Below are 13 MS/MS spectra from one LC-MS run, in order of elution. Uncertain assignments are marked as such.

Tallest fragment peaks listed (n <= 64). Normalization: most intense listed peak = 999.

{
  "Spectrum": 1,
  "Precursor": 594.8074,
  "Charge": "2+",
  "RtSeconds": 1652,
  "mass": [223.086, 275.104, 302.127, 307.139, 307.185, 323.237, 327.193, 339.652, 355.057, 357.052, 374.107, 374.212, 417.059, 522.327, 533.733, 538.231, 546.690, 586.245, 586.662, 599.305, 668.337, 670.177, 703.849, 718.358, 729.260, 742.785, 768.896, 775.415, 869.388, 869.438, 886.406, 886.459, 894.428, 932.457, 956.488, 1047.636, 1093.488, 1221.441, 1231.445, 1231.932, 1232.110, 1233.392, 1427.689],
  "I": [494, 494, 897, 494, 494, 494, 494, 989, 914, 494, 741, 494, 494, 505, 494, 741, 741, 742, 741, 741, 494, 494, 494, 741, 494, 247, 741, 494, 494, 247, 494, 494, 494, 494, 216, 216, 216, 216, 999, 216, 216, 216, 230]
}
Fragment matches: no assignments
Ranking: unassigned

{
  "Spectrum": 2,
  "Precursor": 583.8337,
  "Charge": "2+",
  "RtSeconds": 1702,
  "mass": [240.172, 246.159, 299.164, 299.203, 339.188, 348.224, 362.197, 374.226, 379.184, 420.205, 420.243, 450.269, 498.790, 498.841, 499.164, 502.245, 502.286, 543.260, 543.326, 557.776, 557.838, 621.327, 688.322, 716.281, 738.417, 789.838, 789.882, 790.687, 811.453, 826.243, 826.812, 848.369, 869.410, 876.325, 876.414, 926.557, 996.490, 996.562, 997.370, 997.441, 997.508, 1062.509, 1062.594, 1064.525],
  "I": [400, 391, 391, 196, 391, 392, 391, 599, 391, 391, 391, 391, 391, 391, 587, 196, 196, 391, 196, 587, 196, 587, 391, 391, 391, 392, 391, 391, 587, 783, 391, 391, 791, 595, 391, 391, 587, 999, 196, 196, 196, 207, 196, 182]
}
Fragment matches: no assignments
Ranking: no peptide assigned

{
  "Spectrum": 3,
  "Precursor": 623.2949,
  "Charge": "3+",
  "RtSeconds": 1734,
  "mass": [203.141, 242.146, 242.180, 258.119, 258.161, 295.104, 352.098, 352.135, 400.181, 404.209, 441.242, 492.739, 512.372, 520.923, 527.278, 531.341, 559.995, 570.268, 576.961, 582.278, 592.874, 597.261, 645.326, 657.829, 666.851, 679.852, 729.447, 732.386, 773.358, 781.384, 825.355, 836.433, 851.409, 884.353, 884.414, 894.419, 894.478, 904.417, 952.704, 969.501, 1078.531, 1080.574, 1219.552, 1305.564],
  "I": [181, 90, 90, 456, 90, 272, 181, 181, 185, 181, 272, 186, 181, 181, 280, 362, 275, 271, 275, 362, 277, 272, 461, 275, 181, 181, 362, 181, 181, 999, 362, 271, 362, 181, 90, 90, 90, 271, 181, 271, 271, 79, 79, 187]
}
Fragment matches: no assignments
Ranking: unassigned

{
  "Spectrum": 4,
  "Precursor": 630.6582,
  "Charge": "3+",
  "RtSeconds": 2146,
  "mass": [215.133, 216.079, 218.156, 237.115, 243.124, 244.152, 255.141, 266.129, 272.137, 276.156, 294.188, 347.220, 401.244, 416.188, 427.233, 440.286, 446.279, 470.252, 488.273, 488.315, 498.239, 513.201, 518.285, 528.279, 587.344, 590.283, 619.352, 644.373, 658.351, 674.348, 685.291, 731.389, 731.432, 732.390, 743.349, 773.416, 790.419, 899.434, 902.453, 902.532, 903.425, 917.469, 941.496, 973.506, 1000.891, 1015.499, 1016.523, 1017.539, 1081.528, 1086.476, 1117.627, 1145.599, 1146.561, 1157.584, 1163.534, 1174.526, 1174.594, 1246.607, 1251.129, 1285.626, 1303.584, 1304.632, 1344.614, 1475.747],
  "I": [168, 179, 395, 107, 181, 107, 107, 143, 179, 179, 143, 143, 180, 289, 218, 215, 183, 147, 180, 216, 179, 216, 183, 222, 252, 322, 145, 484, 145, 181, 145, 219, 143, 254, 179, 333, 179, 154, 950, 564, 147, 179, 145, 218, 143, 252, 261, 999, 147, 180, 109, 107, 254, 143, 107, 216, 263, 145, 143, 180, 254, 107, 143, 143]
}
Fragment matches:
y2	218.156
internal NQAI	427.233
b6	587.344
y6	644.373
b8	773.416
b10-H2O	899.434
y8	902.453
b10	917.469
y9	973.506
y12-NH3	1157.584
y12	1174.594
b13	1246.607
y13-H2O	1285.626
y13	1303.584
Ranking:
1. VVGAFLEGGSAEENQAIAK (prob. 0.90)

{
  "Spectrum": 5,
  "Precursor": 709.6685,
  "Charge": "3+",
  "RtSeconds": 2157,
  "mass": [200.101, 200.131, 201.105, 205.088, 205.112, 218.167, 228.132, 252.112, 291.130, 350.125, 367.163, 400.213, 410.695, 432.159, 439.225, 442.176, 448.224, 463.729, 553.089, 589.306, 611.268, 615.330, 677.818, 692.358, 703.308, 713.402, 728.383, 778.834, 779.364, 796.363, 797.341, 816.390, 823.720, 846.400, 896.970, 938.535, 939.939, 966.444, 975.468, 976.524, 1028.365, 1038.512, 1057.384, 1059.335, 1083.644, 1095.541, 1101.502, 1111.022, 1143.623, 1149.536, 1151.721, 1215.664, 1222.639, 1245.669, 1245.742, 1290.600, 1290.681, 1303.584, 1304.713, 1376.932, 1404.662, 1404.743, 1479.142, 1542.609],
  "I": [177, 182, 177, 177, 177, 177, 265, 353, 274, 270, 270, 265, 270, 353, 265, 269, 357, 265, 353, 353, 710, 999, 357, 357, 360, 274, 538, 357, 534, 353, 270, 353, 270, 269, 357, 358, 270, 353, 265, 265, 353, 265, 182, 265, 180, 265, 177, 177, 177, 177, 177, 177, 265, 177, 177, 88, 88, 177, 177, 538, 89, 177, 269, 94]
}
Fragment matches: no assignments
Ranking: none found

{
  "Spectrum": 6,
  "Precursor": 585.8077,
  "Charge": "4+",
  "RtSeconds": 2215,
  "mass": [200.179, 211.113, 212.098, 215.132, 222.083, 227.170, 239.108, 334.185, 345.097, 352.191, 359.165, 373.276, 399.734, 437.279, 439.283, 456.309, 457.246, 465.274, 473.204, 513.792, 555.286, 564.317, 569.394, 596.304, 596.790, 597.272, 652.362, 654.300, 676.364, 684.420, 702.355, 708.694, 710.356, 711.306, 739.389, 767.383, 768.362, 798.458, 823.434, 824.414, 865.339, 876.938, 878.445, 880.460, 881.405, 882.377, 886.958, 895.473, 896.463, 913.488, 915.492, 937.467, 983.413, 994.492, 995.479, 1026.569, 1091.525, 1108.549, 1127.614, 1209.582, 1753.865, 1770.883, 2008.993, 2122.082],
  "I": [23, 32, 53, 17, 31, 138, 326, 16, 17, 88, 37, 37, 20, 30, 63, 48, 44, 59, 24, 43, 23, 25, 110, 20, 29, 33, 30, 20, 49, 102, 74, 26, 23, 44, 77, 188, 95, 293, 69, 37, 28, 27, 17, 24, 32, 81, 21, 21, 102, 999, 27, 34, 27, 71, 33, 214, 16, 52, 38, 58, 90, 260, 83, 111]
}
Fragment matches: no assignments
Ranking: no peptide assigned

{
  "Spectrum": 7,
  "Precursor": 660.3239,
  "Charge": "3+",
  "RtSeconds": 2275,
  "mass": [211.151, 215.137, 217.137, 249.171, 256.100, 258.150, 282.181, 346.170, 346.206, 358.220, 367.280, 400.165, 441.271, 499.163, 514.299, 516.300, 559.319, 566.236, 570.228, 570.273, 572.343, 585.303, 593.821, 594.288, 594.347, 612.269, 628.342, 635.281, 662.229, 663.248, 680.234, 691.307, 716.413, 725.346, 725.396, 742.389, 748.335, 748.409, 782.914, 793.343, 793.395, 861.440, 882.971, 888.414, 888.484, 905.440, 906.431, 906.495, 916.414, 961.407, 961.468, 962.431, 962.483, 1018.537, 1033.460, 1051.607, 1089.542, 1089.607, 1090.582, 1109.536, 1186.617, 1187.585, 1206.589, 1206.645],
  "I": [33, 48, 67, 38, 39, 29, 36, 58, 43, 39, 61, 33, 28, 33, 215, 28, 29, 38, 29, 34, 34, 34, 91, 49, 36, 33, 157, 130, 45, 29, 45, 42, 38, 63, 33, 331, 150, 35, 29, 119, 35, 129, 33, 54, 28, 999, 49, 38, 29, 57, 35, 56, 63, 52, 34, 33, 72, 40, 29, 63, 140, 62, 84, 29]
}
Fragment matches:
internal LPA	282.181
b6-H2O	499.163
y4	514.299
y10-NH3++	585.303
y10++	593.821
y5	628.342
b7-H2O	662.229
b7	680.234
y6-NH3	725.346
y6	742.389
b8	793.343
y7-NH3	888.414
y7	905.440
y7 iso1	906.431
b10	961.407
y8	1018.537
y9	1089.542
y10	1186.617
Ranking:
1. DGSGEAYLPAIYNNPELR (prob. 0.90)

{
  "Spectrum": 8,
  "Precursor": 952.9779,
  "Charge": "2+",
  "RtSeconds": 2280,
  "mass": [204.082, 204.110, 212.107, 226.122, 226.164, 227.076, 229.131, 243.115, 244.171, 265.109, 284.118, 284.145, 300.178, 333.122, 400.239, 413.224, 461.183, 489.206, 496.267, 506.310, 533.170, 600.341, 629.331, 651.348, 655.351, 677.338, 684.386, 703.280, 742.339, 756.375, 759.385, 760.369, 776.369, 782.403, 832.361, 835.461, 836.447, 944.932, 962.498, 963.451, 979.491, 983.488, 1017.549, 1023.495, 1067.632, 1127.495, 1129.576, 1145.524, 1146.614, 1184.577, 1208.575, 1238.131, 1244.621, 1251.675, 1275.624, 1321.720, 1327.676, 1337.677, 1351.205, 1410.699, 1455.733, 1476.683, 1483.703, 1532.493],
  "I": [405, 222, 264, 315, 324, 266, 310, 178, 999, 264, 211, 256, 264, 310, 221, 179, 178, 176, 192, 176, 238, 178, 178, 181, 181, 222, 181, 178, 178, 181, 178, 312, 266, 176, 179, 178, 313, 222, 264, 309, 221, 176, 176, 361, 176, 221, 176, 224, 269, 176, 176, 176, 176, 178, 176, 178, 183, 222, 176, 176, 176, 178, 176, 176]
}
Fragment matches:
y2	244.171
y6	629.331
b7-NH3	742.339
b7	759.385
y10	1017.549
b11	1129.576
y11	1146.614
y12	1275.624
y14-NH3	1476.683
Ranking:
1. ALLNM(ox)AEEGALFGDNVPK (prob. 0.90)

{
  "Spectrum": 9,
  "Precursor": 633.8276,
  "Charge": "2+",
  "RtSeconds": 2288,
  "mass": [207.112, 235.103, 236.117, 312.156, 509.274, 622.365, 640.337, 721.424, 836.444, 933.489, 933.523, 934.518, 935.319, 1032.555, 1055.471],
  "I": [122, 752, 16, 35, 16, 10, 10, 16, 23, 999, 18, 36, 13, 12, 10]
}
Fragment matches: no assignments
Ranking: no peptide assigned

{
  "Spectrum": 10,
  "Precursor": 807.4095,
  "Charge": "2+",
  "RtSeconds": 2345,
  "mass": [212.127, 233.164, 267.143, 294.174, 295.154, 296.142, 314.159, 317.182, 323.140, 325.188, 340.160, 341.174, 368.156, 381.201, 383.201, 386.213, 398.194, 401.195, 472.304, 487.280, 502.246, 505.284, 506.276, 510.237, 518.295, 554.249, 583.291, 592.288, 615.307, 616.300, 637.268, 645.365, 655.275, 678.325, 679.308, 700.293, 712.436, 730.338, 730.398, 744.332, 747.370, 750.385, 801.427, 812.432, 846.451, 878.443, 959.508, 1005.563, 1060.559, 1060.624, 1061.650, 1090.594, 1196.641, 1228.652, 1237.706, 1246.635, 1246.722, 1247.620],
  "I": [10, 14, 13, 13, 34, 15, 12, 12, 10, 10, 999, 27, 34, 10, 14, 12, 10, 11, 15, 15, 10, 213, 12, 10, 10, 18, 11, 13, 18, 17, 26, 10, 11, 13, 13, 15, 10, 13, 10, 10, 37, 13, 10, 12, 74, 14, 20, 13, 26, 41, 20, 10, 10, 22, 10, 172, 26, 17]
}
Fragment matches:
a3	340.160
b3	368.156
y11-NH3++	615.307
b5-H2O	637.268
b5	655.275
y8	846.451
y9	959.508
y10	1060.559
y11-H2O	1228.652
y11	1246.635
y11 iso1	1247.620
Ranking:
1. YFGWTLNDKSAGVR (prob. 0.70)

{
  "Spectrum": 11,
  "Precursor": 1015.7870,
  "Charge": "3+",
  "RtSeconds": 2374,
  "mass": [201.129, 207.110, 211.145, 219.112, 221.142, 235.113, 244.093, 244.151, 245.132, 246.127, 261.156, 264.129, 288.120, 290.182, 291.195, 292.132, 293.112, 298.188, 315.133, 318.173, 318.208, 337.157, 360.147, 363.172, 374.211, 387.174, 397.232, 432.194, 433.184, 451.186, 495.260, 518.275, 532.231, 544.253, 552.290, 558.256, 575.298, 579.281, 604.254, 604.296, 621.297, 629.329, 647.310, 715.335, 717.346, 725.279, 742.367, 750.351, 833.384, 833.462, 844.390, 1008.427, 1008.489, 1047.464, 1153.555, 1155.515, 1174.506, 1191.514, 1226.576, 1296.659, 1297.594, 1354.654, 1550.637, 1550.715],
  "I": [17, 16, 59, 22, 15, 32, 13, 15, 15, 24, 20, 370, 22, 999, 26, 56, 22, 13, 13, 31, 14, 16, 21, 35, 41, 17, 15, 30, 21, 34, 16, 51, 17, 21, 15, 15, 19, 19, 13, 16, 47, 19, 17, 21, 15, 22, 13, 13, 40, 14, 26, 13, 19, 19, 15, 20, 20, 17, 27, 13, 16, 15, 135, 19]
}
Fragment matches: no assignments
Ranking: unassigned

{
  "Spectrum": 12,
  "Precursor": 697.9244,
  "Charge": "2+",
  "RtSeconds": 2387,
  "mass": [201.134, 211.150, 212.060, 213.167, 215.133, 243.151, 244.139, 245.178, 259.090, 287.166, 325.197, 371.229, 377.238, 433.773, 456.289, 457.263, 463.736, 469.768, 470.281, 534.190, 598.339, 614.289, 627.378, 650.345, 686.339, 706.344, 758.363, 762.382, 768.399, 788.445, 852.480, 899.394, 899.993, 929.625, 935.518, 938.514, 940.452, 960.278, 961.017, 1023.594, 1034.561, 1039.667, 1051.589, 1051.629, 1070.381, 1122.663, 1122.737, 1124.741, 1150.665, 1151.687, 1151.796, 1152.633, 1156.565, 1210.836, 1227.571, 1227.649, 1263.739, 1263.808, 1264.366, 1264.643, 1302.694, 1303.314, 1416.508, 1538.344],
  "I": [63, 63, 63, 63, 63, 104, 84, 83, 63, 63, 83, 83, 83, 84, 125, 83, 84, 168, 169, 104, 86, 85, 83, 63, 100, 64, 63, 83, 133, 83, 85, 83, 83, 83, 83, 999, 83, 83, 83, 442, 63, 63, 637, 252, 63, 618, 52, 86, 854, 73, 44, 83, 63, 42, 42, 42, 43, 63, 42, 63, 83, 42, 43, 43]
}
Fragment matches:
y2	245.178
b9++	469.768
b7	768.399
b9	938.514
a10	1023.594
b10-NH3	1034.561
b10	1051.589
a11	1122.663
b11	1150.665
b11 iso1	1151.687
b12	1263.739
Ranking:
1. NALRPSELGLVLL (prob. 0.75)

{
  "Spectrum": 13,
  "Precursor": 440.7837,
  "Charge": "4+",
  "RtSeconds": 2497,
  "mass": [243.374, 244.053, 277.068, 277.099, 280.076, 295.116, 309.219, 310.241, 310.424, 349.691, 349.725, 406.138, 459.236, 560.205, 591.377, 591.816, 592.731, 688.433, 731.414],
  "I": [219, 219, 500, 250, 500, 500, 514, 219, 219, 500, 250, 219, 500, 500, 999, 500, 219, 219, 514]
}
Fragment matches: no assignments
Ranking: unassigned

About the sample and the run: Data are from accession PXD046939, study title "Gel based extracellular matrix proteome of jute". The specimen is from Corchorus olitorius. Sample details: strain: O-4; material: seedling. Proteins were cut into peptides with trypsin. MS/MS acquired on TripleTOF 6600.